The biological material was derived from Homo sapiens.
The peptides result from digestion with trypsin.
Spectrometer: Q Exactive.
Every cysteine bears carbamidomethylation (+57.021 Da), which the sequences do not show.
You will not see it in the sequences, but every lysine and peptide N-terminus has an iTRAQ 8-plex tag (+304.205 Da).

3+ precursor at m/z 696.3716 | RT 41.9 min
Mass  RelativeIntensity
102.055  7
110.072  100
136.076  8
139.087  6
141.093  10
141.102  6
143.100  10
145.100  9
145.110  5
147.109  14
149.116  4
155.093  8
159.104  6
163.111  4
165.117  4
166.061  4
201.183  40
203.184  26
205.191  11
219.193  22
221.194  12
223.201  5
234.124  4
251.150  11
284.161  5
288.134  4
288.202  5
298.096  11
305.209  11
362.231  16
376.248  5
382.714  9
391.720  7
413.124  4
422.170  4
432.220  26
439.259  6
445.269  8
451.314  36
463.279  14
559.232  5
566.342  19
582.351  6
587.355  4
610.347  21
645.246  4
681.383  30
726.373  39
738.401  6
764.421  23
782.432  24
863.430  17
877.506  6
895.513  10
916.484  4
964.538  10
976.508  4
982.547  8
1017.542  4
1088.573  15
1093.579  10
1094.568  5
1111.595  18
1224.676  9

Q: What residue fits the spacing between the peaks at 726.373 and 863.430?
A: A gap of 137.057 fits histidine (H), residue mass 137.059.

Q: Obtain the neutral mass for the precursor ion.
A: M = (m/z − 1.00728) × 3 = 2086.093 Da.

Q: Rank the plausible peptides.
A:
#1 GTFATLSELHCDK | 99%

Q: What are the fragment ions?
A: 102.055 imm(E), 110.072 imm(H), 251.150 LH internal, 298.096 HC internal, 305.209 tag ion, 362.231 b1, 413.124 HCD internal, 432.220 y4^2+, 445.269 b2-H2O, 451.314 y1, 463.279 b2, 566.342 y2, 582.351 a3, 610.347 b3, 681.383 b4, 726.373 y3, 764.421 b5-H2O, 782.432 b5, 863.430 y4, 877.506 b6-H2O, 895.513 b6, 964.538 b7-H2O, 976.508 y5, 982.547 b7, 1093.579 b8-H2O, 1111.595 b8, 1224.676 b9

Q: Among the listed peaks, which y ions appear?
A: y1, y2, y3, y4 and y5.